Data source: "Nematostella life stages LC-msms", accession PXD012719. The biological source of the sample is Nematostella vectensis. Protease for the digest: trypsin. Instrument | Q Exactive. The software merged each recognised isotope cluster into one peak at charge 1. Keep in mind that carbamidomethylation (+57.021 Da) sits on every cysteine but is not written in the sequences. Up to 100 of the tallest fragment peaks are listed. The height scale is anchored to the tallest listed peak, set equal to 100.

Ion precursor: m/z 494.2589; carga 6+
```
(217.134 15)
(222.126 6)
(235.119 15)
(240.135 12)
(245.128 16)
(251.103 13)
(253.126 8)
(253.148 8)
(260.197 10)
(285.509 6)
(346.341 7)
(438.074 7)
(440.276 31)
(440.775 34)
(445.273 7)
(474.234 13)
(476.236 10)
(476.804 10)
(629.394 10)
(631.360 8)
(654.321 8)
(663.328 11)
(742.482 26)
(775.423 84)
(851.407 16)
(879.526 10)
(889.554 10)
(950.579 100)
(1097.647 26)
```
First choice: EKFSVDSFKQFLEDYFAGSLKPHIK, probability 0.60
Observed mass: 2959.510 Da
Peak identities: 950.579 = y9, 440.775 = y8++ iso1, 440.276 = y8++, 1097.647 = y10, 474.234 = b4-H2O, 240.135 = b2-H2O, 663.328 = b11-H2O++, 260.197 = y2